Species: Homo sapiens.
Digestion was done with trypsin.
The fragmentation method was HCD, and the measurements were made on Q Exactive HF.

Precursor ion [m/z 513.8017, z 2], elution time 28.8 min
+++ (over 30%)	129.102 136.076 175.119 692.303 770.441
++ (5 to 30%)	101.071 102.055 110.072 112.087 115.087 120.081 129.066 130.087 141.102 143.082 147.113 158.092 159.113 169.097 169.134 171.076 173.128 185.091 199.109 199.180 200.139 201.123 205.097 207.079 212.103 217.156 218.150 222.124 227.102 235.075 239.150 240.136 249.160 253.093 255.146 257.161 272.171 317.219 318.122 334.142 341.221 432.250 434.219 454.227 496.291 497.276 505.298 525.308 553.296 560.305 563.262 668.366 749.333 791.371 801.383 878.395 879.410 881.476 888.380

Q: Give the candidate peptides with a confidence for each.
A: KQPLQDVAK
Probability: 0.99
Could also be: none

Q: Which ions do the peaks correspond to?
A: 101.071 = imm. Q | 129.102 = y1-H2O | 130.087 = y1-NH3 | 147.113 = y1 | 200.139 = y2-H2O | 201.123 = y2-NH3 | 218.150 = y2 | 239.150 = b2-H2O | 240.136 = b2-NH3 | 257.161 = b2 | 317.219 = y3 | 432.250 = y4 | 454.227 = int(PLQD) | 553.296 = int(PLQDV) | 560.305 = y5 | 770.441 = y7 | 881.476 = y8-NH3
Apparently also in the isolation window: M[Oxidation]SVEEVC[Carbamidomethyl]R (2+, m/z 513.22): 175.119 = y1 | 235.075 = b2 | 334.142 = b3 | 434.219 = y3 | 563.262 = y4 | 692.303 = y5 | 791.371 = y6